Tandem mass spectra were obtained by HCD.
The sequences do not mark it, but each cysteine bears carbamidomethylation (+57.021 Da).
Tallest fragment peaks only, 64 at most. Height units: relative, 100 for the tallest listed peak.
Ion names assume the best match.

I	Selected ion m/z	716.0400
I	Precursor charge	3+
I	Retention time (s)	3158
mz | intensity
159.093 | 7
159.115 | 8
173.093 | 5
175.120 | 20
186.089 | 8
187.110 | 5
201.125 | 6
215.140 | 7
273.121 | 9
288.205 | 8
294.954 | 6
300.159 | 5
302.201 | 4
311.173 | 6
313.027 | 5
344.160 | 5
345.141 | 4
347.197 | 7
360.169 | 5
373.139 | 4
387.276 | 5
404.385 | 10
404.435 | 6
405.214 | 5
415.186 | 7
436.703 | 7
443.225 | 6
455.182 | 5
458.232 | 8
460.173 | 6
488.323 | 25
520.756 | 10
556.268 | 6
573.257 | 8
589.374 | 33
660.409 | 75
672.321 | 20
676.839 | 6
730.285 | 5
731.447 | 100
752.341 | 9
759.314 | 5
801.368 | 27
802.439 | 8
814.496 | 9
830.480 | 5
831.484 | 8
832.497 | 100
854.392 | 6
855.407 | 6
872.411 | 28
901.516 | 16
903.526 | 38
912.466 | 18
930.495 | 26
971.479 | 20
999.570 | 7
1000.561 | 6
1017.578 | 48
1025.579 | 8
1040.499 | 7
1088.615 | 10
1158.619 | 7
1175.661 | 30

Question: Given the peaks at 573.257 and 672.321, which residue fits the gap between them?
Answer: Here the gap is 99.064, a match for valine (V) with its residue mass of 99.068.

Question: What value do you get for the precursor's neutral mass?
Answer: 2145.098 Da. Working: subtract the proton mass 1.00728 from the m/z, then multiply by 3.

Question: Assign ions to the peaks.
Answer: 175.120 y1; 288.205 y2; 387.276 y3; 488.323 y4; 589.374 y5; 660.409 y6; 731.447 y7; 832.497 y8; 903.526 y9; 1017.578 y10; 1088.615 y11; 1175.661 y12; 201.125 b2; 458.232 b4; 573.257 b5; 672.321 b6; 801.368 b7; 872.411 b8; 971.479 b9; 999.570 y10-H2O; 1000.561 y10-NH3; 1158.619 y12-NH3; 311.173 b3-H2O; 854.392 b8-H2O; 1040.499 b10-H2O; 159.115 int VS-CO; 173.093 int AT; 186.089 int AN; 187.110 int VS; 273.121 int SAN; 300.159 int VEA; 344.160 int SANA; 345.141 int SQE; 373.139 int QED; 415.186 int DVEA; 460.173 int SQED

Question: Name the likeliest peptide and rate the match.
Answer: LSQEDVEAVSANATAATTVLR [0.90]

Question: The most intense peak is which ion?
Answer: The ion at m/z 731.447 is y7, corresponding to the last 7 residues (AATTVLR), charge 1+.

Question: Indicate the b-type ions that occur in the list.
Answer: b2, b4, b5, b6, b7, b8 and b9.

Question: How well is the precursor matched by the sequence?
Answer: Taking 716.0377 as the calculated m/z, the error equals +3.2 ppm.

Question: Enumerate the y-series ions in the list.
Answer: y1, y2, y3, y4, y5, y6, y7, y8, y9, y10, y11 and y12.